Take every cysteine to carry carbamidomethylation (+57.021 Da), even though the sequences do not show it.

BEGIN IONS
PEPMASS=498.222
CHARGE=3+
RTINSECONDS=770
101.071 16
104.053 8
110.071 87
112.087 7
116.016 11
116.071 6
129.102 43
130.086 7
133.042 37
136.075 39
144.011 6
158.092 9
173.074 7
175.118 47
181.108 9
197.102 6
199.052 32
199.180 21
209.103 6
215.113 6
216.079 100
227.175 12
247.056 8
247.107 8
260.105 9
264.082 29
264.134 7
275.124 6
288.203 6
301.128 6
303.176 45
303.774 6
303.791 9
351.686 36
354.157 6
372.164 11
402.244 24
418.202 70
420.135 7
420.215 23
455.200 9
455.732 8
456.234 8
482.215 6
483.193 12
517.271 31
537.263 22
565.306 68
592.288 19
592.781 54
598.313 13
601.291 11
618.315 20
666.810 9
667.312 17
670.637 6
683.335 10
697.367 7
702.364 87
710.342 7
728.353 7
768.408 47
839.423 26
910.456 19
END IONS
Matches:
- CMQYAHHYVQR	0.99
Explained intensity: 57%
Bond coverage: 10 of 10
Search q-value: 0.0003
Source protein: Gelsolin-like protein 1 (LOC116300251, A0A6P8IEX9)
Measured neutral mass: 1491.644 Da
Annotation:
702.364,y5+
110.071,immonium H
565.306,y4+
592.781,y9-NH3++
175.118,y1+
303.176,y2+
136.075,immonium Y
133.042,a1+
351.686,y5++
264.082,a2+
839.423,y6+
402.244,y3+
420.215,y6++
537.263,y8++
910.456,y7+
101.071,immonium Q
601.291,y9++
372.164,int. YAH
666.810,y10++
260.105,int. MQ
158.092,y1-NH3+
181.108,int. AH-CO
456.234,y7++ iso1
104.053,immonium M
455.732,y7++
112.087,immonium R-NH3
420.135,b3+
301.128,int. HY
275.124,int. HH
209.103,int. AH

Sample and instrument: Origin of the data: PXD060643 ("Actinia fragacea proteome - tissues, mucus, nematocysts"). Sample source (organism): Actinia fragacea. Enzyme used for proteolysis: trypsin. Run on Q Exactive HF, fragmented with HCD.